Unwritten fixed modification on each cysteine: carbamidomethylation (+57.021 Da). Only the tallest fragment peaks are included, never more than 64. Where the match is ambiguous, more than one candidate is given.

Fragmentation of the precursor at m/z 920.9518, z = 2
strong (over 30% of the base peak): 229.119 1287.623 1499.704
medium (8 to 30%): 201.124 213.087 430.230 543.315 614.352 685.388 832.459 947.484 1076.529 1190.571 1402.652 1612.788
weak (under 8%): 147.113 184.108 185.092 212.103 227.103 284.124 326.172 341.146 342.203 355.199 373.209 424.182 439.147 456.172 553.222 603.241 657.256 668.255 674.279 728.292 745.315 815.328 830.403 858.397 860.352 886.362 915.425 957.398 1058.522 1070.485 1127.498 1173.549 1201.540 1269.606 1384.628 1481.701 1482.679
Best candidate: VELPDPNEDFAALGPEK - 99%
Modifications: none
Molecular formula: C82H125N19O29
Error: -0.0 ppm
Matched intensity: 93%
Backbone bonds with an ion: 14 of 16
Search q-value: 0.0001
Neutral mass: 1839.889 Da
Assignments: {"147.113": "y1", "373.209": "y3", "430.230": "y4", "543.315": "y5", "614.352": "y6", "685.388": "y7", "832.459": "y8", "947.484": "y9", "1076.529": "y10", "1190.571": "y11", "1287.623": "y12", "1402.652": "y13", "1499.704": "y14", "1612.788": "y15", "229.119": "b2", "342.203": "b3", "355.199": "y3-H2O", "1058.522": "y10-H2O", "1173.549": "y11-NH3", "1269.606": "y12-H2O", "1384.628": "y13-H2O", "1481.701": "y14-H2O", "1482.679": "y14-NH3", "201.124": "a2", "184.108": "int PN-CO", "185.092": "int PD-CO", "212.103": "int PN", "213.087": "int PD", "227.103": "int PE", "284.124": "int GPE", "326.172": "int LPD", "341.146": "int PNE", "424.182": "int PDPN", "456.172": "int DPNE", "553.222": "int PDPNE", "603.241": "int PNEDF", "668.255": "int PDPNED", "674.279": "int PNEDFA"}

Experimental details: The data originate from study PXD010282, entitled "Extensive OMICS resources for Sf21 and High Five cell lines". The study covers Spodoptera frugiperda and Trichoplusia ni. Recorded for this sample: strain: High Five; material: cells; extract: tryptic peptides, high pH reversed-phase prefractionated; method: MaxQuant Andromeda peak list, HCD FTMS. For digestion, trypsin was used. These are deconvoluted peaks, so an ion of higher charge, the precursor included, can appear at its 1+ m/z.